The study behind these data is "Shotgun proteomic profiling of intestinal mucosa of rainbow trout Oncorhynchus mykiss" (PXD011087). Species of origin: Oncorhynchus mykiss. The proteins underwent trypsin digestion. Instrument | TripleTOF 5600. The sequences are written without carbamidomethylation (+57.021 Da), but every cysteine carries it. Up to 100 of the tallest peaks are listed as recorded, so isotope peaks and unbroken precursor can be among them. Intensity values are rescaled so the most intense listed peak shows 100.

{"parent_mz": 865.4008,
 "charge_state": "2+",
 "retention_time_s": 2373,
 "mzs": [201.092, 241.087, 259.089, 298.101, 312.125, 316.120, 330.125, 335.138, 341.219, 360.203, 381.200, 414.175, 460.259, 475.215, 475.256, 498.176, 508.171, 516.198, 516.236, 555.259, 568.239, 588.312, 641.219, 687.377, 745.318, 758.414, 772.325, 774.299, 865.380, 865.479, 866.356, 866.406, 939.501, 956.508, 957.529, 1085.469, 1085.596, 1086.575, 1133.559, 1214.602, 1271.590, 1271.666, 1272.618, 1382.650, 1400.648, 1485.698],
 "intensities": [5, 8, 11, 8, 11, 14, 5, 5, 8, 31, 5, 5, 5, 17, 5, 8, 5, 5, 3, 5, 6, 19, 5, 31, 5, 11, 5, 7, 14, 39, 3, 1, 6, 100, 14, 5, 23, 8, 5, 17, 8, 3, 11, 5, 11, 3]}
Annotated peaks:
360.203	y3
588.312	y5
687.377	y6
758.414	y7
956.508	y9
1214.602	y11
1400.648	y13
330.125	b3
516.198	b5
939.501	y9-NH3
1382.650	y13-H2O
498.176	b5-H2O
Best match: EAEEGEEPTAVIDANR [probable, 90%]
Precursor mass error: +3.9 ppm
Cleavages seen: 7 of 15
Measured neutral mass: 1728.787 Da
Order taken from the database: E1-E3, E4-G5, P8-T9, I12-D13, A14-R16